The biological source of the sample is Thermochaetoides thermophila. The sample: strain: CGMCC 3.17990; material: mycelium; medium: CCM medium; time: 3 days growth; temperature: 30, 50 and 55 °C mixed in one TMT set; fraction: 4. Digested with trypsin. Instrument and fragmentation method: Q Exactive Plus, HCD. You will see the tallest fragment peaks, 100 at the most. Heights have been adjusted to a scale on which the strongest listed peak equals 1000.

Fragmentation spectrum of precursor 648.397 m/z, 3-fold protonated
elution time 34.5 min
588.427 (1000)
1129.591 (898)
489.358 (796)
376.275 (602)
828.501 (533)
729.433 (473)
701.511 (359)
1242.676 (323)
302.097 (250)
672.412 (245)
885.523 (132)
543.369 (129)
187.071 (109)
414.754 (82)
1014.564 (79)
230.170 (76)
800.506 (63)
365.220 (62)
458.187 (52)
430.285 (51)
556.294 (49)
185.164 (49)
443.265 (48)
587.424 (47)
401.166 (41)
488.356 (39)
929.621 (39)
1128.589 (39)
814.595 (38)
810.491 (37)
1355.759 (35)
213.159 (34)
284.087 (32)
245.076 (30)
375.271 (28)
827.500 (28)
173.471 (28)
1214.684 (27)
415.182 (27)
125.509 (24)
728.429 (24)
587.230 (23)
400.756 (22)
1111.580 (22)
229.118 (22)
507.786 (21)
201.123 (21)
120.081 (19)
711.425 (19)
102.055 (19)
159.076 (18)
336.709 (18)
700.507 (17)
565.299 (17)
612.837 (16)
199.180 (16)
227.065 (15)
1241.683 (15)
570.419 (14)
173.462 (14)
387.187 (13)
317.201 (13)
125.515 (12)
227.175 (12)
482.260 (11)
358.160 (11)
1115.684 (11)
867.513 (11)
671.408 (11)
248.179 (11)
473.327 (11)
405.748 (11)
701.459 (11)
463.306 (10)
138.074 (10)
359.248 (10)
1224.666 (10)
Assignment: (tmt)-SLLEGVGEDLIVLK(tmt) (confidence 99%)
PTMs: a TMT 6/10/11-plex tag on the N-terminus and a TMT 6/10/11-plex tag on K14 | Theoretical neutral mass: 1942.1756 Da | Matched intensity: 89% | Backbone bonds with an ion: 13 of 13 | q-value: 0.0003 | Taxon: Chaetomium thermophilum | Order not shown by the fragments: none
Identified fragments: imm(E) at 102.055, internal-EG-CO at 159.076, internal-IV-CO at 185.164, internal-EG at 187.071, internal-LL-CO at 199.180, internal-DL-CO at 201.123, internal-IV at 213.159, internal-ED-H2O at 227.065, internal-LL at 227.175, internal-DL at 229.118, whole tag at 230.170, internal-ED at 245.076, internal-GED-H2O at 284.087, internal-GED at 302.097, b(1) at 317.201, internal-EDL at 358.160, y(1)-NH3 at 359.248, y(1) at 376.275, internal-VGED at 401.166, internal-GEDL at 415.182, b(2) at 430.285, y(2) at 489.358, b(3) at 543.369, y(3)-H2O at 570.419, y(3) at 588.427, b(4) at 672.412, y(4) at 701.511, b(5)-H2O at 711.425, b(5) at 729.433, a(6) at 800.506, b(6)-H2O at 810.491, y(5) at 814.595, b(6) at 828.501, b(7)-H2O at 867.513, b(7) at 885.523, y(6) at 929.621, b(8) at 1014.564, b(9)-H2O at 1111.580, y(8) at 1115.684, b(9) at 1129.591, a(10) at 1214.684, b(10)-H2O at 1224.666, b(10) at 1242.676, b(11) at 1355.759